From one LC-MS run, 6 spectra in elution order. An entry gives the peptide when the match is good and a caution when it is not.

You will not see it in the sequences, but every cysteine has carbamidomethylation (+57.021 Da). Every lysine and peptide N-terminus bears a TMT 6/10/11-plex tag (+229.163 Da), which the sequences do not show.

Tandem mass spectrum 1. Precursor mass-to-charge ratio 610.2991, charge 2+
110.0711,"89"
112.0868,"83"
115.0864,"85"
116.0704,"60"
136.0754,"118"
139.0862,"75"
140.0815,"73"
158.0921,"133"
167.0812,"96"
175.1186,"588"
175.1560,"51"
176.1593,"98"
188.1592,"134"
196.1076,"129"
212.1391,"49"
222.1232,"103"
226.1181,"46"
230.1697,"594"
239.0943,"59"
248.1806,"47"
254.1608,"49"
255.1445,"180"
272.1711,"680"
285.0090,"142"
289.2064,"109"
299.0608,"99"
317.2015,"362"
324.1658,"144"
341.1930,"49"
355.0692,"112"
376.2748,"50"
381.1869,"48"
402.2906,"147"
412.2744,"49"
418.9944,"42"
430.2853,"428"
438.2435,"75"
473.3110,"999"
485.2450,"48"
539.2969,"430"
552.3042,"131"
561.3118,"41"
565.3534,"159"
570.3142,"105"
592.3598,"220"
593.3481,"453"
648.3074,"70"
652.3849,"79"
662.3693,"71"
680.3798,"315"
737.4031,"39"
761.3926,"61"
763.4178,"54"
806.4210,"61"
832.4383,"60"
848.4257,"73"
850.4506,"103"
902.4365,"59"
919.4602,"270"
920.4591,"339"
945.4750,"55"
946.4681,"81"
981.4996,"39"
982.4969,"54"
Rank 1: SLYSTS(ph)PR
Reliability: very strong
PTMs: phosphorylation on S6; Monoisotopic mass: 1218.5849 Da; Protein match: Glutamate receptor-interacting protein 1 (GRIP1, Q9Y3R0)
Matched peaks:
110.0711,"89" [n/a]
112.0868,"83" [imm R-NH3]
115.0864,"85" [n/a]
116.0704,"60" [n/a]
136.0754,"118" [imm Y]
139.0862,"75" [n/a]
140.0815,"73" [n/a]
158.0921,"133" [y1-NH3+]
167.0812,"96" [n/a]
175.1186,"588" [y1+]
175.1560,"51" [n/a]
176.1593,"98" [n/a]
188.1592,"134" [n/a]
196.1076,"129" [n/a]
212.1391,"49" [n/a]
222.1232,"103" [n/a]
226.1181,"46" [n/a]
230.1697,"594" [cleaved tag]
239.0943,"59" [n/a]
248.1806,"47" [n/a]
254.1608,"49" [y2-H2O+]
255.1445,"180" [y2-NH3+]
272.1711,"680" [y2+]
285.0090,"142" [n/a]
289.2064,"109" [a1+]
299.0608,"99" [n/a]
317.2015,"362" [b1+]
324.1658,"144" [n/a]
341.1930,"49" [y3-H3PO4+]
355.0692,"112" [n/a]
376.2748,"50" [n/a]
381.1869,"48" [n/a]
402.2906,"147" [a2+]
412.2744,"49" [b2-H2O+]
418.9944,"42" [n/a]
430.2853,"428" [b2+]
438.2435,"75" [n/a]
473.3110,"999" [n/a]
485.2450,"48" [n/a]
539.2969,"430" [n/a]
552.3042,"131" [n/a]
561.3118,"41" [precursor-H3PO4++]
565.3534,"159" [a3+]
570.3142,"105" [n/a]
592.3598,"220" [n/a]
593.3481,"453" [b3+]
648.3074,"70" [n/a]
652.3849,"79" [a4+]
662.3693,"71" [b4-H2O+]
680.3798,"315" [b4+]
737.4031,"39" [n/a]
761.3926,"61" [n/a]
763.4178,"54" [b5-H2O+]
806.4210,"61" [n/a]
832.4383,"60" [n/a]
848.4257,"73" [n/a]
850.4506,"103" [b6-H3PO4+]
902.4365,"59" [n/a]
919.4602,"270" [n/a]
920.4591,"339" [n/a]
945.4750,"55" [n/a]
946.4681,"81" [n/a]
981.4996,"39" [n/a]
982.4969,"54" [n/a]

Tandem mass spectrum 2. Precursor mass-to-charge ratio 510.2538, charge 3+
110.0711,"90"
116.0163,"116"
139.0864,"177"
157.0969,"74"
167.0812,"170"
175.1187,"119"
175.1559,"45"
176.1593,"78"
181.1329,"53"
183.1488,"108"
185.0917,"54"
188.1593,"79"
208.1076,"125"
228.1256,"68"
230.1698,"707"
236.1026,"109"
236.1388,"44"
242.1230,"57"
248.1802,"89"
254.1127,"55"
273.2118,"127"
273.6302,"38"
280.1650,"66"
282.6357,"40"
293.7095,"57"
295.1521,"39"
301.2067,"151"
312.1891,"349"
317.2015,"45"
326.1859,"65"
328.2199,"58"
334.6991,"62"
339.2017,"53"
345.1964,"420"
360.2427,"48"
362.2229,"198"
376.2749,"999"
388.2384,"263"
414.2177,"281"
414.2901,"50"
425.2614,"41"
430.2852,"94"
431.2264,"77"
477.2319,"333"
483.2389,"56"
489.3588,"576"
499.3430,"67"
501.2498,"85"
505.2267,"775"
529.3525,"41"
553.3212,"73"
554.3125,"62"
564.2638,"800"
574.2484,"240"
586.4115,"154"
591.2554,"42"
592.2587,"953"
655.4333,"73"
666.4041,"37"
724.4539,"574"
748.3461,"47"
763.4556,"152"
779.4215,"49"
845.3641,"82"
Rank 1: DCSPSS(ph)PLK
Reliability: strong
PTMs: phosphorylation on S6; Monoisotopic mass: 1527.7410 Da; Protein match: DmX-like protein 1 (DMXL1, Q9Y485)
Matched peaks:
110.0711,"90" [n/a]
116.0163,"116" [n/a]
139.0864,"177" [n/a]
157.0969,"74" [SP-CO internal]
167.0812,"170" [SP-H2O internal]
175.1187,"119" [n/a]
175.1559,"45" [n/a]
176.1593,"78" [n/a]
181.1329,"53" [n/a]
183.1488,"108" [n/a]
185.0917,"54" [SP internal]
188.1593,"79" [n/a]
208.1076,"125" [n/a]
228.1256,"68" [n/a]
230.1698,"707" [cleaved tag]
236.1026,"109" [n/a]
236.1388,"44" [n/a]
242.1230,"57" [n/a]
248.1802,"89" [n/a]
254.1127,"55" [n/a]
273.2118,"127" [n/a]
273.6302,"38" [n/a]
280.1650,"66" [n/a]
282.6357,"40" [n/a]
293.7095,"57" [y3++]
295.1521,"39" [n/a]
301.2067,"151" [n/a]
312.1891,"349" [n/a]
317.2015,"45" [a1+]
326.1859,"65" [n/a]
328.2199,"58" [y4-H3PO4++]
334.6991,"62" [n/a]
339.2017,"53" [n/a]
345.1964,"420" [b1+]
360.2427,"48" [n/a]
362.2229,"198" [n/a]
376.2749,"999" [y1+]
388.2384,"263" [n/a]
414.2177,"281" [n/a]
414.2901,"50" [n/a]
425.2614,"41" [n/a]
430.2852,"94" [n/a]
431.2264,"77" [n/a]
477.2319,"333" [a2+]
483.2389,"56" [n/a]
489.3588,"576" [y2+]
499.3430,"67" [n/a]
501.2498,"85" [n/a]
505.2267,"775" [b2+]
529.3525,"41" [n/a]
553.3212,"73" [n/a]
554.3125,"62" [n/a]
564.2638,"800" [a3+]
574.2484,"240" [b3-H2O+]
586.4115,"154" [y3+]
591.2554,"42" [n/a]
592.2587,"953" [b3+]
655.4333,"73" [y4-H3PO4+]
666.4041,"37" [n/a]
724.4539,"574" [n/a]
748.3461,"47" [n/a]
763.4556,"152" [n/a]
779.4215,"49" [n/a]
845.3641,"82" [b6-H3PO4+]

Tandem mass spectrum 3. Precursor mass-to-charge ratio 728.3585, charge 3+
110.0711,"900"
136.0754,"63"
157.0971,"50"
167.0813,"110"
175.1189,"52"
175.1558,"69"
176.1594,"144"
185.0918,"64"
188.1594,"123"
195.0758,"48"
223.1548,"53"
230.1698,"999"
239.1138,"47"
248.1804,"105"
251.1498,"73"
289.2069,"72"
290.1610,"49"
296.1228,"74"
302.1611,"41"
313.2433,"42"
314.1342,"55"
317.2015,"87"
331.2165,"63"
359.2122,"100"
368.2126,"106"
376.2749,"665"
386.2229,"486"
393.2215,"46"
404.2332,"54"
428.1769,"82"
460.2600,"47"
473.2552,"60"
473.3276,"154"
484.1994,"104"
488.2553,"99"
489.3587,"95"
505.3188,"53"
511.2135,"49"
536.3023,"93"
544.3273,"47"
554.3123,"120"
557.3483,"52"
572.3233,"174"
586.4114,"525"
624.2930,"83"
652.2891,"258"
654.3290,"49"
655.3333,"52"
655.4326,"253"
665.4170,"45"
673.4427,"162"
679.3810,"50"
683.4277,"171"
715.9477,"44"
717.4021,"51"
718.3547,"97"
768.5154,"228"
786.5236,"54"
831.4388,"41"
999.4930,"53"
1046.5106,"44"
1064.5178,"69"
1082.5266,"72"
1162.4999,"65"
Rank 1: SS(ph)PAPSENTHIS(ph)PLK
Reliability: weak
Alternatives: SS(ph)PAPS(ph)ENTHISPLK - very weak; SS(ph)PAPSENT(ph)HISPLK - very weak
Positional isomers that this scan does not fully resolve.
Protein match: Zinc finger protein 40 (HIVEP1, P15822)
Matched peaks, assuming the first:
110.0711,"900" [imm H]
136.0754,"63" [n/a]
157.0971,"50" [PS-CO internal]
167.0813,"110" [PS-H2O internal]
175.1189,"52" [n/a]
175.1558,"69" [n/a]
176.1594,"144" [n/a]
185.0918,"64" [PS internal]
188.1594,"123" [n/a]
195.0758,"48" [n/a]
223.1548,"53" [HI-CO internal]
230.1698,"999" [cleaved tag]
239.1138,"47" [TH internal]
248.1804,"105" [n/a]
251.1498,"73" [HI internal]
289.2069,"72" [a1+]
290.1610,"49" [n/a]
296.1228,"74" [PSE-H2O internal]
302.1611,"41" [n/a]
313.2433,"42" [n/a]
314.1342,"55" [PSE internal]
317.2015,"87" [b1+]
331.2165,"63" [n/a]
359.2122,"100" [n/a]
368.2126,"106" [n/a]
376.2749,"665" [y1+]
386.2229,"486" [b2-H3PO4+]
393.2215,"46" [n/a]
404.2332,"54" [n/a]
428.1769,"82" [PSEN internal]
460.2600,"47" [n/a]
473.2552,"60" [n/a]
473.3276,"154" [n/a]
484.1994,"104" [b2+]
488.2553,"99" [n/a]
489.3587,"95" [y2+]
505.3188,"53" [n/a]
511.2135,"49" [n/a]
536.3023,"93" [n/a]
544.3273,"47" [n/a]
554.3123,"120" [b4-H3PO4+]
557.3483,"52" [n/a]
572.3233,"174" [n/a]
586.4114,"525" [y3+]
624.2930,"83" [a4+]
652.2891,"258" [b4+]
654.3290,"49" [n/a]
655.3333,"52" [n/a]
655.4326,"253" [y4-H3PO4+]
665.4170,"45" [n/a]
673.4427,"162" [n/a]
679.3810,"50" [n/a]
683.4277,"171" [n/a]
715.9477,"44" [n/a]
717.4021,"51" [y11-H3PO4++]
718.3547,"97" [n/a]
768.5154,"228" [y5-H3PO4+]
786.5236,"54" [n/a]
831.4388,"41" [n/a]
999.4930,"53" [n/a]
1046.5106,"44" [n/a]
1064.5178,"69" [n/a]
1082.5266,"72" [b9-H3PO4+]
1162.4999,"65" [b9-H2O+]

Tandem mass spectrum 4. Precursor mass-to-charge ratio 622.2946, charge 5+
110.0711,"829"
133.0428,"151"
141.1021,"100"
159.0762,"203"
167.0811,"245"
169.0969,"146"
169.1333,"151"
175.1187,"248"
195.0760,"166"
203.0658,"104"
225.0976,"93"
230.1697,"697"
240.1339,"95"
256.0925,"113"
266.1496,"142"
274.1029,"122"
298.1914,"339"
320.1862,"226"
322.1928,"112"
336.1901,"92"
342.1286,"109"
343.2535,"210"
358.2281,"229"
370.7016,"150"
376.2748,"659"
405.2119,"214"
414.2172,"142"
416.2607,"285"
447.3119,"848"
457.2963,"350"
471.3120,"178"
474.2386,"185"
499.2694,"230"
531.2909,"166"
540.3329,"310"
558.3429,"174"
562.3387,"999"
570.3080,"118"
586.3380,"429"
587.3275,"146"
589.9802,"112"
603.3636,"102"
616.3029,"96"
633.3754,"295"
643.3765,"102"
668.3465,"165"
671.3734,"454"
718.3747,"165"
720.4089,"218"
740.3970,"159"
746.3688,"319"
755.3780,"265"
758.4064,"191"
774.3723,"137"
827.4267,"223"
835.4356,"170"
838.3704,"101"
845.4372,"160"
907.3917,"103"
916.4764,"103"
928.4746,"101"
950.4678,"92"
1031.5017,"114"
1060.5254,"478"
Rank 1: LNECIS(ph)PVANEM(ox)NHLPAHSHDLQR
Reliability: strong
PTMs: phosphorylation on S6 and oxidation on M12; Monoisotopic mass: 3106.4317 Da; Protein match: Nuclear autoantigen Sp-100 (SP100, P23497)
Matched peaks:
110.0711,"829" [imm H]
133.0428,"151" [imm C(cam)]
141.1021,"100" [n/a]
159.0762,"203" [n/a]
167.0811,"245" [n/a]
169.0969,"146" [n/a]
169.1333,"151" [n/a]
175.1187,"248" [y1+]
195.0760,"166" [n/a]
203.0658,"104" [n/a]
225.0976,"93" [n/a]
230.1697,"697" [cleaved tag]
240.1339,"95" [n/a]
256.0925,"113" [n/a]
266.1496,"142" [y4++]
274.1029,"122" [n/a]
298.1914,"339" [n/a]
320.1862,"226" [n/a]
322.1928,"112" [n/a]
336.1901,"92" [n/a]
342.1286,"109" [n/a]
343.2535,"210" [b1+]
358.2281,"229" [n/a]
370.7016,"150" [n/a]
376.2748,"659" [n/a]
405.2119,"214" [n/a]
414.2172,"142" [n/a]
416.2607,"285" [y3+]
447.3119,"848" [n/a]
457.2963,"350" [b2+]
471.3120,"178" [n/a]
474.2386,"185" [n/a]
499.2694,"230" [n/a]
531.2909,"166" [y4+]
540.3329,"310" [n/a]
558.3429,"174" [a3+]
562.3387,"999" [n/a]
570.3080,"118" [n/a]
586.3380,"429" [b3+]
587.3275,"146" [n/a]
589.9802,"112" [n/a]
603.3636,"102" [n/a]
616.3029,"96" [n/a]
633.3754,"295" [n/a]
643.3765,"102" [n/a]
668.3465,"165" [y5+]
671.3734,"454" [n/a]
718.3747,"165" [a4+]
720.4089,"218" [n/a]
740.3970,"159" [n/a]
746.3688,"319" [b4+]
755.3780,"265" [y6+]
758.4064,"191" [n/a]
774.3723,"137" [n/a]
827.4267,"223" [n/a]
835.4356,"170" [n/a]
838.3704,"101" [n/a]
845.4372,"160" [n/a]
907.3917,"103" [n/a]
916.4764,"103" [n/a]
928.4746,"101" [b6-H3PO4+]
950.4678,"92" [n/a]
1031.5017,"114" [n/a]
1060.5254,"478" [y9+]

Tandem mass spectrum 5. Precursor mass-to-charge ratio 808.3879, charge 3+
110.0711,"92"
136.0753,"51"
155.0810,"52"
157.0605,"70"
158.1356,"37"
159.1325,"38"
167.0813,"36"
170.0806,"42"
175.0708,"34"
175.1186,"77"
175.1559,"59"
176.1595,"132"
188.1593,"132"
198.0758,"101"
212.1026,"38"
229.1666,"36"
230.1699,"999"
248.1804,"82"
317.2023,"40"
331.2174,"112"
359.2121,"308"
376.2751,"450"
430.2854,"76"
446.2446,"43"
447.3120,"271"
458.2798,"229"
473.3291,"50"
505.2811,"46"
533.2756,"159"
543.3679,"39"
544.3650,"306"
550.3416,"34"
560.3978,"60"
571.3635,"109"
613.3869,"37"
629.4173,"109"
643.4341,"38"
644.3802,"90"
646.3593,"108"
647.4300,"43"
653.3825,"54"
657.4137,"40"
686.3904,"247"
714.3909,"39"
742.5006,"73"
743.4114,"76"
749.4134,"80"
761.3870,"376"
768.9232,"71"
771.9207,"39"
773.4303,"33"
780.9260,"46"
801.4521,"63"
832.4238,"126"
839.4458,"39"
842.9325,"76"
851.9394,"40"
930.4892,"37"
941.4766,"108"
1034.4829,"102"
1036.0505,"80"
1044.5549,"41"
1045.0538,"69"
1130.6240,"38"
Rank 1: SSELDASDSSSSSNLS(ph)LAK
Reliability: very weak
Alternatives: SSELDASDSSSSS(ph)NLSLAK - very weak; SSELDASDSSSS(ph)SNLSLAK - very weak; SSELDASDS(ph)SSSSNLSLAK - very weak
Positional isomers that this scan does not fully resolve.
Matched peaks, assuming the first:
110.0711,"92" [n/a]
136.0753,"51" [n/a]
155.0810,"52" [n/a]
157.0605,"70" [n/a]
158.1356,"37" [n/a]
159.1325,"38" [n/a]
167.0813,"36" [n/a]
170.0806,"42" [n/a]
175.0708,"34" [n/a]
175.1186,"77" [n/a]
175.1559,"59" [n/a]
176.1595,"132" [n/a]
188.1593,"132" [n/a]
198.0758,"101" [n/a]
212.1026,"38" [n/a]
229.1666,"36" [n/a]
230.1699,"999" [cleaved tag]
248.1804,"82" [n/a]
317.2023,"40" [b1+]
331.2174,"112" [n/a]
359.2121,"308" [n/a]
376.2751,"450" [y1+]
430.2854,"76" [y2-NH3+]
446.2446,"43" [n/a]
447.3120,"271" [y2+]
458.2798,"229" [n/a]
473.3291,"50" [n/a]
505.2811,"46" [a3+]
533.2756,"159" [b3+]
543.3679,"39" [y3-NH3+]
544.3650,"306" [n/a]
550.3416,"34" [n/a]
560.3978,"60" [y3+]
571.3635,"109" [n/a]
613.3869,"37" [n/a]
629.4173,"109" [y4-H3PO4+]
643.4341,"38" [n/a]
644.3802,"90" [n/a]
646.3593,"108" [b4+]
647.4300,"43" [n/a]
653.3825,"54" [n/a]
657.4137,"40" [n/a]
686.3904,"247" [n/a]
714.3909,"39" [n/a]
742.5006,"73" [y5-H3PO4+]
743.4114,"76" [n/a]
749.4134,"80" [n/a]
761.3870,"376" [b5+]
768.9232,"71" [n/a]
771.9207,"39" [n/a]
773.4303,"33" [n/a]
780.9260,"46" [n/a]
801.4521,"63" [n/a]
832.4238,"126" [b6+]
839.4458,"39" [n/a]
842.9325,"76" [n/a]
851.9394,"40" [n/a]
930.4892,"37" [n/a]
941.4766,"108" [n/a]
1034.4829,"102" [b8+]
1036.0505,"80" [n/a]
1044.5549,"41" [n/a]
1045.0538,"69" [n/a]
1130.6240,"38" [n/a]

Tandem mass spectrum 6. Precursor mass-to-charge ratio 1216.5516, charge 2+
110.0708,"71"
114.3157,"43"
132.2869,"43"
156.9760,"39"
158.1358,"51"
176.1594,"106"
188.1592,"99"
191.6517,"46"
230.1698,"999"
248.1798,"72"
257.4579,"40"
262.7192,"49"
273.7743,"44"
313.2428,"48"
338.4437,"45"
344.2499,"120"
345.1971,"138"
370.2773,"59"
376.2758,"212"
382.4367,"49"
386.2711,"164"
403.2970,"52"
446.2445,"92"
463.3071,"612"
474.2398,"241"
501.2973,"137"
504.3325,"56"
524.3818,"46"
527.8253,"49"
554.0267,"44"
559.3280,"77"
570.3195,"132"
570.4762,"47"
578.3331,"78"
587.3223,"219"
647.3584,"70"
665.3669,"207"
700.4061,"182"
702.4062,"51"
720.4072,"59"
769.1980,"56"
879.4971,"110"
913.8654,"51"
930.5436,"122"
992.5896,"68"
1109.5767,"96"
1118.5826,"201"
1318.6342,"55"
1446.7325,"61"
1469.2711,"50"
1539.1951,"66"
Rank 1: RDSQS(ph)S(ph)NEFLTISDSK
Reliability: very weak
Alternatives: RDS(ph)QSS(ph)NEFLTISDSK - very weak; RDS(ph)QS(ph)SNEFLTISDSK - very weak
Positional isomers that this scan does not fully resolve.
Protein match: BMP-2-inducible protein kinase (BMP2K, Q9NSY1)
Matched peaks, assuming the first:
110.0708,"71" [n/a]
114.3157,"43" [n/a]
132.2869,"43" [n/a]
156.9760,"39" [n/a]
158.1358,"51" [n/a]
176.1594,"106" [n/a]
188.1592,"99" [n/a]
191.6517,"46" [n/a]
230.1698,"999" [cleaved tag]
248.1798,"72" [n/a]
257.4579,"40" [n/a]
262.7192,"49" [n/a]
273.7743,"44" [n/a]
313.2428,"48" [n/a]
338.4437,"45" [n/a]
344.2499,"120" [n/a]
345.1971,"138" [n/a]
370.2773,"59" [n/a]
376.2758,"212" [y1+]
382.4367,"49" [n/a]
386.2711,"164" [b1+]
403.2970,"52" [n/a]
446.2445,"92" [n/a]
463.3071,"612" [y2+]
474.2398,"241" [n/a]
501.2973,"137" [b2+]
504.3325,"56" [n/a]
524.3818,"46" [n/a]
527.8253,"49" [n/a]
554.0267,"44" [n/a]
559.3280,"77" [n/a]
570.3195,"132" [n/a]
570.4762,"47" [n/a]
578.3331,"78" [y3+]
587.3223,"219" [n/a]
647.3584,"70" [y4-H2O+]
665.3669,"207" [y4+]
700.4061,"182" [n/a]
702.4062,"51" [n/a]
720.4072,"59" [n/a]
769.1980,"56" [n/a]
879.4971,"110" [y6+]
913.8654,"51" [n/a]
930.5436,"122" [n/a]
992.5896,"68" [y7+]
1109.5767,"96" [n/a]
1118.5826,"201" [n/a]
1318.6342,"55" [n/a]
1446.7325,"61" [n/a]
1469.2711,"50" [n/a]
1539.1951,"66" [n/a]

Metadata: The origin of the sample is Homo sapiens. Experimental condition: strain: KKU-100; material: biliary tract cancer cells; extract: IMAC phosphopeptide enrichment. Proteolytic enzyme: trypsin. Measurements were performed with Q Exactive as the instrument.